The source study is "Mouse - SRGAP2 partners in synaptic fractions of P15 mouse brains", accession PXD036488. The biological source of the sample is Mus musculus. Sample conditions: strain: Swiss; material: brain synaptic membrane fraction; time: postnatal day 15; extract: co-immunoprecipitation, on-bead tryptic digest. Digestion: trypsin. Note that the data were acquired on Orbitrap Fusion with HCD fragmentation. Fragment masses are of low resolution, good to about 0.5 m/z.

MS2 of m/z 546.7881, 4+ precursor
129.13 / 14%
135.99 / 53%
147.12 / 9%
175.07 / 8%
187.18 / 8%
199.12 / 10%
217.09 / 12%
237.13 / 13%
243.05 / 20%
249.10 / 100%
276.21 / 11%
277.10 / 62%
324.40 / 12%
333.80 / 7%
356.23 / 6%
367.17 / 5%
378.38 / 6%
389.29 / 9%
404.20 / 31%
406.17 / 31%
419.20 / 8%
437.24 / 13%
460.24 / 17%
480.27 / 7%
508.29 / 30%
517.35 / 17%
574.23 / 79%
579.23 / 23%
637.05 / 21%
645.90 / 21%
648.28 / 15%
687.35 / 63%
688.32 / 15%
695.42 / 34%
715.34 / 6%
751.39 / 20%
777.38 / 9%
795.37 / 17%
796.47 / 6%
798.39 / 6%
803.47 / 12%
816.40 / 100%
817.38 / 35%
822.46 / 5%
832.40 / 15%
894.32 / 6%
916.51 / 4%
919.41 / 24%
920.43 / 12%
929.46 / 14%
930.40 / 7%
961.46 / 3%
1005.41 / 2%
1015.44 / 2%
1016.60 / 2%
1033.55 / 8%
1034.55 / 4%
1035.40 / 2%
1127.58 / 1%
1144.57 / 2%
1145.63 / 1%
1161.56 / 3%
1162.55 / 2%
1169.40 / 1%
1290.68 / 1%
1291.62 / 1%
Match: HVSIAASEVEQNPASFLKEK
Assignment confidence: 0.99
Other candidates: n/a
Calculated mass: 2183.1222 Da
Error: +0.5 ppm
Matched intensity: 38%
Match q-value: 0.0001
Protein match: Metabotropic glycine receptor (Gpr158, Q8C419)
Residues: 1022-1041
Neutral mass: 2183.123 Da
Residues the ladder does not order: H1-V2, S3-I4, S15-L17
Annotation: y1 = 147.12, y2 = 276.21, y3 = 404.20, y6 = 751.39, y7 = 822.46, y8 = 919.41, y8^2 = 460.24, y9 = 1033.55, y10 = 1161.56, y11 = 1290.68, y11^2 = 645.90, y12^2 = 695.42, y14^2 = 803.47, b2 = 237.13, b4 = 437.24, b5 = 508.29, b6 = 579.23, b7^2 = 333.80, b8 = 795.37, b9 = 894.32, y1-H2O = 129.13, y9-NH3 = 1016.60, b4-H2O = 419.20, b7-H2O = 648.28, b8-H2O = 777.38, a5 = 480.27, y4 or y9^2 = 517.35, b18^3 or y11-H2O^2 = 637.05, b8 M+1 = 796.47, y8 M+1 = 920.43, y9 M+1 = 1034.55, y10 M+1 = 1162.55